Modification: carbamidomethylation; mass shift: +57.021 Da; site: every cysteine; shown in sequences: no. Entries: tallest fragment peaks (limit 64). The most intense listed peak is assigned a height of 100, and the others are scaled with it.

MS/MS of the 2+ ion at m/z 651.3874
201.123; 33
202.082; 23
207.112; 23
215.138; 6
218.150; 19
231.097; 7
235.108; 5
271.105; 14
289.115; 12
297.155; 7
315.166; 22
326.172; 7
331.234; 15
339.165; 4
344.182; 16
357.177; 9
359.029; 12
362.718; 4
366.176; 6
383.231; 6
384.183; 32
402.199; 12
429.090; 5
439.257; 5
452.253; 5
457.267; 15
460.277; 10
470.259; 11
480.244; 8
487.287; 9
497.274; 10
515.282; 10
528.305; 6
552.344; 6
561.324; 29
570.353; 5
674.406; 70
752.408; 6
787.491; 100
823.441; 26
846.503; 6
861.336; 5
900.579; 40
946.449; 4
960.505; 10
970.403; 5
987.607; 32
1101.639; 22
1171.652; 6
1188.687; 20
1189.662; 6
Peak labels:
mz,ion
218.150,y2 +AK
331.234,y3 +I
460.277,y4 +E
561.324,y5 +T
674.406,y6 +L
787.491,y7 +I
900.579,y8 +L
987.607,y9 +S
1188.687,y11 +SN
201.123,b2 +LS
315.166,b3 +N
402.199,b4 +S
515.282,b5 +L
1171.652,y11-NH3
297.155,b3-H2O
497.274,b5-H2O
487.287,a5
202.082,int(SN)
215.138,int(LT)
231.097,int(TE)
271.105,int(SNS-H2O)
289.115,int(SNS)
326.172,int(LTE-H2O)
344.182,int(LTE)
457.267,int(ILTE)
Leading candidate: LSNSLILTEIAK (99%)
Modified residues: none; Molecular formula: C58H104N14O19; Precursor error: +0.0 ppm; Cleavages seen: 10 of 11; Protein: Trigger factor (tig, B1XL18); Neutral mass: 1300.760 Da

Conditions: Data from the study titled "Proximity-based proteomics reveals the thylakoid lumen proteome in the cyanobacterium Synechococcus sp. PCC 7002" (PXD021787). Organisms in this study: Synechococcus sp. and Picosynechococcus sp. PCC 7002. The digestion used trypsin. Analysis was carried out on Q Exactive HF-X. The software merged each recognised isotope cluster into one peak at charge 1.